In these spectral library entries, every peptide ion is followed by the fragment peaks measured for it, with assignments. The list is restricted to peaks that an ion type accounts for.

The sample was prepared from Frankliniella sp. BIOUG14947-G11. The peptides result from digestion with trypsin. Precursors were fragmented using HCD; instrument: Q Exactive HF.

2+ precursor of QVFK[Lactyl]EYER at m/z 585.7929
120.0808	35	F immonium
175.1188	16	y1
200.1390	40	a2
210.1232	14	b2-H2O
211.1073	5	b2-NH3
228.1342	11	b2
304.1618	7	y2
348.1909	8	FK[Lactyl] internal
357.1907	4	b3-H2O
375.2032	5	b3
398.6944	7	y5(2+)
467.2234	19	y3
472.2289	17	y6(2+)
477.2342	4	FK[Lactyl]E internal
576.7870	100	prec-H2O(2+)
578.2549	4	y4-H2O
596.2668	41	y4
686.3493	6	b5-H2O
796.3834	47	y5
943.4499	80	y6
1042.5177	5	y7
P(correct): 90%

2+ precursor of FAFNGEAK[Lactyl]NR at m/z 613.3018
120.0808	100	F immonium
175.1187	6	y1
191.1173	40	a2
219.1123	51	b2
262.1187	14	FN internal
289.1626	11	y2
489.2765	13	y3
495.2449	7	y8-H2O(2+)
531.2565	7	y9-NH3(2+)
560.3149	41	y4
689.3574	14	y5
746.3774	67	y6
843.3967	7	y7-NH3
860.4221	61	y7
990.4617	14	y8-NH3
1007.4863	43	y8
P(correct): 90%

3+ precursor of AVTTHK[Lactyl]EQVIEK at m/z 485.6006
110.0715	49	H immonium
129.1022	62	y1-H2O
130.0865	20	y1-NH3
143.1176	100	a2
147.1129	54	y1
171.1127	31	b2
258.1440	24	y2-H2O
276.1540	15	y2
541.7942	46	y8(2+)
642.8426	72	y10(2+)
692.3757	16	y11(2+)
745.4099	12	y6
945.5208	16	y7
P(correct): 90%

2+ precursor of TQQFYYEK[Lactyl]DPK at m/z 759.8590
129.1022	18	y1-H2O
136.0756	21	Y immonium
212.1022	10	b2-H2O
213.0866	9	b2-NH3
230.1132	100	b2
244.1652	88	y2
257.1235	7	QQ internal
341.1462	9	b3-NH3
358.1725	34	b3
359.1923	11	y3
445.1932	10	EK[Lactyl]D internal
505.2386	12	b4
559.3071	22	y4
608.2542	9	YEK[Lactyl]D internal
636.2974	15	y9-H2O(2+)
688.3478	29	y5
851.4113	58	y6
1014.4744	71	y7
1161.5422	79	y8
1272.5651	21	y9-NH3
1289.6034	53	y9
P(correct): 90%

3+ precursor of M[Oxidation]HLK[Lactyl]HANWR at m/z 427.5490
110.0716	86	H immonium
175.1188	35	y1
221.1031	39	b2-CH4SO
285.1025	8	b2
299.6583	15	b4(2+)
342.1720	27	y5(2+)
361.1980	16	y2
368.1824	14	b5(2+)
378.5369	54	y8(3+)
406.2156	67	prec-CH4SO(3+)
421.8737	12	prec-NH3(3+)
442.2307	35	y6(2+)
451.2652	8	HLK[Lactyl] internal
475.2405	52	y3
498.7710	46	y7(2+)
546.2781	100	y4
567.3030	21	y8(2+)
598.3016	11	b4
683.3381	38	y5
883.4515	14	y6
P(correct): 90%